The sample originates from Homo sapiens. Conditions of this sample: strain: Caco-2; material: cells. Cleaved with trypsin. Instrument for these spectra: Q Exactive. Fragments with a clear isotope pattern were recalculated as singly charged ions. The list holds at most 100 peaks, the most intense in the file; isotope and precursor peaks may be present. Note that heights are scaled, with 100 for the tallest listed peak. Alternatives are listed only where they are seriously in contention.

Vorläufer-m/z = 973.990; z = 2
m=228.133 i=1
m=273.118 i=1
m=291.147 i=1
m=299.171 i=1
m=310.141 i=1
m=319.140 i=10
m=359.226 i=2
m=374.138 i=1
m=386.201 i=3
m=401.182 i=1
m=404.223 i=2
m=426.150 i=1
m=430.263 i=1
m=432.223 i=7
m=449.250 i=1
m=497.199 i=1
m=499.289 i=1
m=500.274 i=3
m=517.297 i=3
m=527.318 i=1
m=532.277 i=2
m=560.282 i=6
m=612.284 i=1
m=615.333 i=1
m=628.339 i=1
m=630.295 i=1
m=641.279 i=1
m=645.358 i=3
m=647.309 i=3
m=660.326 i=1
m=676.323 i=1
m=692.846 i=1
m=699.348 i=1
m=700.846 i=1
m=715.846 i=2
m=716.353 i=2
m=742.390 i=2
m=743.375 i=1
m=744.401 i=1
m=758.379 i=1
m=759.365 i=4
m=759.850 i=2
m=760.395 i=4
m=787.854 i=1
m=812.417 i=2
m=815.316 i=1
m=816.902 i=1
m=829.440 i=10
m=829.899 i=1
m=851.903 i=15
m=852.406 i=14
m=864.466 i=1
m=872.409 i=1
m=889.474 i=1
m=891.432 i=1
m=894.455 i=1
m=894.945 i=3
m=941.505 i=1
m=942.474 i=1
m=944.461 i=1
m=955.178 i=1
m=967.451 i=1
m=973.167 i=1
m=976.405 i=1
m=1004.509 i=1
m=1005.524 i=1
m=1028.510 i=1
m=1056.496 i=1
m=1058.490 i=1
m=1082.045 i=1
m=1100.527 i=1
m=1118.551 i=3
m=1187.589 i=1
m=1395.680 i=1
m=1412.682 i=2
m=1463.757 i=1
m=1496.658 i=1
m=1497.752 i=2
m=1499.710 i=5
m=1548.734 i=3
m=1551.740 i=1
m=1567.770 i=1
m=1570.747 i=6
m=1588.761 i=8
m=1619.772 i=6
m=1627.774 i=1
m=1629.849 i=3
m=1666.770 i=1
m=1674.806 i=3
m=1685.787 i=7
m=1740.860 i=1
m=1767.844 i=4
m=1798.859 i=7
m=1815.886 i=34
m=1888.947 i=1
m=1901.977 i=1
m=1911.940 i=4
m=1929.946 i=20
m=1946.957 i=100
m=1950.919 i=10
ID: NGFIQSLKDDPSQSANLL
Assignment confidence: secure, 99%
Could also be: none
Mods: none; Calculated mass: 1945.9745 Da; Explained intensity: 46%; Cleavages seen: 13 of 17; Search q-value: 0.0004; Measured neutral mass: 1945.965 Da; Peptide ends: one end was not made by the enzyme; Order taken from the database: N1-F3, K8-D9, P11-S12
Peak labels: [(228.133, "internal NL"), (273.118, "internal SAN"), (291.147, "a3"), (299.171, "internal ANL"), (319.140, "b3"), (359.226, "y3"), (386.201, "internal SANL"), (430.263, "y4"), (432.223, "b4"), (499.289, "y5-H2O"), (500.274, "y5-NH3"), (517.297, "y5"), (560.282, "b5"), (645.358, "y6"), (647.309, "b6"), (715.846, "b13++"), (716.353, "b13++ 13C"), (742.390, "b7-H2O"), (743.375, "b7-NH3"), (758.379, "y14++"), (759.365, "b14++"), (760.395, "b7"), (812.417, "y8-NH3"), (829.440, "y8"), (851.903, "b16++"), (852.406, "b16++ 13C"), (944.461, "y9"), (1100.527, "b10-H2O"), (1118.551, "b10"), (1187.589, "y11"), (1412.682, "b13-H2O"), (1497.752, "y14-H2O"), (1499.710, "b14-H2O"), (1570.747, "b15-H2O"), (1588.761, "b15"), (1685.787, "b16-NH3"), (1798.859, "b17-NH3"), (1815.886, "b17")]